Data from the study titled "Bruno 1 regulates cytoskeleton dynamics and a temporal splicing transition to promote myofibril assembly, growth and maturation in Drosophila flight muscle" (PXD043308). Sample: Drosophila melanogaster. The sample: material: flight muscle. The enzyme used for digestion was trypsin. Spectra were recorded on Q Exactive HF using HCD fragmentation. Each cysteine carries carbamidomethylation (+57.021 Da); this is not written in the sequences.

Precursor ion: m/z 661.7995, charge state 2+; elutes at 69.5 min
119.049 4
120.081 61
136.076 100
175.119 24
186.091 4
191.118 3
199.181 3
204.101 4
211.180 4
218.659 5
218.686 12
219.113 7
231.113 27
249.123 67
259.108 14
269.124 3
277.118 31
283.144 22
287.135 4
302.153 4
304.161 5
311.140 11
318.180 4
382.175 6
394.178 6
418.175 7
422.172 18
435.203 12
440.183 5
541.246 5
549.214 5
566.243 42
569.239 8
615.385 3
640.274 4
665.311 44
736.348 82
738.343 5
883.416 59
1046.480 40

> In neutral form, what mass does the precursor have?
Taking the proton mass 1.00728 off the m/z and then multiplying by 2 gives 1321.584 Da.

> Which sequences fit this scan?
EFYFAVMMER
Chance of being right: 0.99

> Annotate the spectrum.
y1 (175.119); y2 (304.161); y3 (435.203); y4 (566.243); y5 (665.311); y6 (736.348); y7 (883.416); y8 (1046.480); b2 (277.118); b3 (440.183); y2-NH3 (287.135); y3-NH3 (418.175); y4-NH3 (549.214); b2-H2O (259.108); b3-H2O (422.172); b4-H2O (569.239); b5-H2O (640.274); a2 (249.123); int FA-CO (191.118); int FA (219.113); int FY-CO (283.144); int AVM (302.153); int FY (311.140); int FAV (318.180); int YFA (382.175); F immonium (120.081); Y immonium (136.076)

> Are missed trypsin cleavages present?
None present.

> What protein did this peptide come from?
Succinate--CoA ligase [ADP-forming] subunit beta, mitochondrial (ScsbetaA, Q95U38), residues 151 to 160; it is shared, with other genes numbering 1.

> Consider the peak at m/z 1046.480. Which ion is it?
The signal at m/z 1046.480 is annotated y8: the last 8 residues (YFAVMMER), charge 1+.